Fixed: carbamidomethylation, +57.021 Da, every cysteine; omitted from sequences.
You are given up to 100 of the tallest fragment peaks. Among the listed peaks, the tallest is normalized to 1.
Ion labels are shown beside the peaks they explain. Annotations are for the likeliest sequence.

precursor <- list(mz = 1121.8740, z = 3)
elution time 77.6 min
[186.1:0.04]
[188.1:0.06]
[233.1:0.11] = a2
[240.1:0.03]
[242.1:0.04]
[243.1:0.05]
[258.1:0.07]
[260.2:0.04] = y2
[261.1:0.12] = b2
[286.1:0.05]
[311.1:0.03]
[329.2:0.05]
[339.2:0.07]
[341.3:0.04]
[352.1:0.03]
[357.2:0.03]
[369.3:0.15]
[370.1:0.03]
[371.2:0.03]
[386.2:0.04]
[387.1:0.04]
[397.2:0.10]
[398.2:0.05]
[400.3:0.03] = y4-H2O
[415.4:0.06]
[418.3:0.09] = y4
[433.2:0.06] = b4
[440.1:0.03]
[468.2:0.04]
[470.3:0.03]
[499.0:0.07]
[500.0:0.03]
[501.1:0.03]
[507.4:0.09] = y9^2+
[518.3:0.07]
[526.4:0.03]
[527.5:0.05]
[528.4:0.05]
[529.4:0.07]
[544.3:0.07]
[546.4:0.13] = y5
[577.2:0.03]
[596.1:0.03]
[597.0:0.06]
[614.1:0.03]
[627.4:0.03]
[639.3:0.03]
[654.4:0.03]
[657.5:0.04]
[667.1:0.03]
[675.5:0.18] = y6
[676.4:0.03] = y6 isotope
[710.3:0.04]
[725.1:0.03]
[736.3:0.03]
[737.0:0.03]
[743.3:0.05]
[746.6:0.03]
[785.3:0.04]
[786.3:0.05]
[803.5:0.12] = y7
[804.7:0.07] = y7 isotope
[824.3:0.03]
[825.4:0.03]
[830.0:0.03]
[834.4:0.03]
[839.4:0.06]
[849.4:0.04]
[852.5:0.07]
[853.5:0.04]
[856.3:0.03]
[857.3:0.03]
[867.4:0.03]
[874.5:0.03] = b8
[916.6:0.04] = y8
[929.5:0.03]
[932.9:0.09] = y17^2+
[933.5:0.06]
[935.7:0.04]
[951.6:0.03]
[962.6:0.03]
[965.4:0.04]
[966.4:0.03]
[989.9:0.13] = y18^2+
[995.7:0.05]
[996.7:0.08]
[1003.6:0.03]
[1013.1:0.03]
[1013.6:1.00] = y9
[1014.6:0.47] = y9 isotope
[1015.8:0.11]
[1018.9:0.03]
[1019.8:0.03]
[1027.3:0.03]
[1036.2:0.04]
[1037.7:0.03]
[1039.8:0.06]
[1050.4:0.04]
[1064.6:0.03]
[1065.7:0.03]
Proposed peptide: MEN[+0.9840]GLEQAEGQVVLHGDEDQGIPLQEQGTLK (75%)
Observed mass: 3362.600 Da

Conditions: Sample origin: Mus musculus. Experimental condition: material: oncogene-expressing (E1A, HRas G12V) mouse embryonic fibroblasts; genotype: Rnf144b knockdown (shRNA); medium: DMEM with 10% FBS. The protease here was trypsin. Run on Orbitrap Eclipse, fragmented with HCD. Expect fragment mass errors of up to 0.5 m/z.